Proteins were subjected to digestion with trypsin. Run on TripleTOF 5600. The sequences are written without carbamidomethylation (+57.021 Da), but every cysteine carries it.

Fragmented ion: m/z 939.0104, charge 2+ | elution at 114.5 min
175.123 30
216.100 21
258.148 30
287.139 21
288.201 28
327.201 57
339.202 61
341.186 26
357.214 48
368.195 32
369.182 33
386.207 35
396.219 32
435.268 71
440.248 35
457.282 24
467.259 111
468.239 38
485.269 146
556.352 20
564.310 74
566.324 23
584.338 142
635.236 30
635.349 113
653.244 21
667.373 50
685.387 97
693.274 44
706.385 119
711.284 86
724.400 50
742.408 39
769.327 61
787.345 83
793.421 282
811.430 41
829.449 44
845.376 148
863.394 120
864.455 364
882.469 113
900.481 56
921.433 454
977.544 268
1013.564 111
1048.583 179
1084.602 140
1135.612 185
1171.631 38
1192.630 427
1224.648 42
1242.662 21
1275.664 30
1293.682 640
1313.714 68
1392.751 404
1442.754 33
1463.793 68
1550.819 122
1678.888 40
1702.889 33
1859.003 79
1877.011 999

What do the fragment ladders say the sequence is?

For the precursor at m/z 939.0104 in charge state 2+, the neutral mass is 1876.006 Da.

Start at 19.018 (water plus a proton) and follow the y series from the C-terminus:
y2 288.201: +269.183 = a gap, perhaps L/I + R
y3 435.268: +147.067 = F
y4 564.310: +129.042 = E
y5 635.349: +71.039 = A
y6 706.385: +71.036 = A
y7 793.421: +87.036 = S
y8 864.455: +71.034 = A
y9 977.544: +113.089 = L/I
y10 1048.583: +71.039 = A
y11 1135.612: +87.029 = S
y12 1192.630: +57.018 = G
y13 1293.682: +101.052 = T
y14 1392.751: +99.069 = V
y15 1463.793: +71.042 = A
y16 1550.819: +87.026 = S
y17 1678.888: +128.069 = Q
Mass difference, last y ion to MH+: 198.13 = perhaps V + V

We read the b series from the N-terminus, starting from a proton (1.007):
b? 327.201: +326.194 = a gap (residues unknown)
b? 485.269: +158.068 = a gap, perhaps A + S, or G + T
b? 584.338: +99.069 = V
b? 685.387: +101.049 = T
b? 742.408: +57.021 = G
b? 829.449: +87.041 = S
b? 900.481: +71.032 = A
b? 1013.564: +113.083 = L/I
b? 1084.602: +71.038 = A
b? 1171.631: +87.029 = S
b? 1242.662: +71.031 = A
b? 1313.714: +71.052 = A
b? 1442.754: +129.040 = E
b? 1702.889: +260.135 = a gap, perhaps F + L/I, or L/I + M(+15.99), or P + Y
From the last b ion to the whole peptide (MH+, less water): 156.11 = R

Given the precursor mass, the b ion at 1702.889 and the y ion at 288.201 break bonds that are 113.07 apart: L/I

That gives [gap 198.13]QSAVTGSALASAAEFLR; these steps do not settle the rest. I and L are not distinguished.

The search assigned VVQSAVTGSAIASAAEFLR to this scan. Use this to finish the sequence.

The gap of 198.13 is VV, calculated 198.137.
Its calculated mass is 1876.005 Da, and the precursor gives 1876.006.

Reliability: high
Peak identities:
216.100 → internal-QS
288.201 → y2
327.201 → b3
396.219 → b4-H2O
435.268 → y3
467.259 → b5-H2O
468.239 → b5-NH3
485.269 → b5
564.310 → y4
566.324 → b6-H2O
584.338 → b6
635.349 → y5
667.373 → b7-H2O
685.387 → b7
706.385 → y6
724.400 → b8-H2O
742.408 → b8
793.421 → y7
811.430 → b9-H2O
829.449 → b9
864.455 → y8
882.469 → b10-H2O
900.481 → b10
977.544 → y9
1013.564 → b11
1048.583 → y10
1084.602 → b12
1135.612 → y11
1171.631 → b13
1192.630 → y12
1224.648 → b14-H2O
1242.662 → b14
1275.664 → y13-H2O
1293.682 → y13
1313.714 → b15
1392.751 → y14
1442.754 → b16
1463.793 → y15
1550.819 → y16
1678.888 → y17
1702.889 → b18
1877.011 → p